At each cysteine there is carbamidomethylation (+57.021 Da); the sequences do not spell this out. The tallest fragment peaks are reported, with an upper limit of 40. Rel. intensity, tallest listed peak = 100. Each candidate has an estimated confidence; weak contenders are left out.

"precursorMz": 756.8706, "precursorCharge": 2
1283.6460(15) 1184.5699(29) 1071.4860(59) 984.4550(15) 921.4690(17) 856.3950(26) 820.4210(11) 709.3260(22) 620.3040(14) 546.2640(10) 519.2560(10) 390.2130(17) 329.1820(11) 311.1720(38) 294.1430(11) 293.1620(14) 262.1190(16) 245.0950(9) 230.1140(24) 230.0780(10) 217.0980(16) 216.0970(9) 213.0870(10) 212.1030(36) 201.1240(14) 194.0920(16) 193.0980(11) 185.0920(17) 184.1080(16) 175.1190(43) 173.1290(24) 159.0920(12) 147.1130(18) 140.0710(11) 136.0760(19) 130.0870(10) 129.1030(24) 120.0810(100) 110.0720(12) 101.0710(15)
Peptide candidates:
1. QTVISQFYQQDR (fairly high, 90%)
Modified residues: none
Intensity explained: 64%
Bonds covered: 8 of 11
From protein: Iron-sulfur cluster biosynthesis protein Isd11 (NCU02007, Q7SFM5)
Position in protein: 74-85
Species: Neurospora crassa
Precursor neutral mass: 1511.727 Da
Residues the ladder does not order: Q1-T2, Q9-D11
Fragment matches:
* 101.0710 = a1
* 120.0810 = imm. F
* 136.0760 = imm. Y
* 173.1290 = internal TV-CO
* 175.1190 = y1
* 201.1240 = internal TV
* 212.1030 = b2-H2O
* 213.0870 = b2-NH3
* 216.0970 = internal SQ
* 230.1140 = b2
* 311.1720 = b3-H2O
* 329.1820 = b3
* 546.2640 = y4
* 709.3260 = y5
* 856.3950 = y6
* 984.4550 = y7
* 1071.4860 = y8
* 1184.5699 = y9
* 1283.6460 = y10

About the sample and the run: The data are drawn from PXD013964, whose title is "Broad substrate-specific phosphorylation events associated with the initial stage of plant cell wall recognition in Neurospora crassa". The origin of the sample is Neurospora crassa. Cleavage enzyme: trypsin. Tandem mass spectra were obtained on Q Exactive.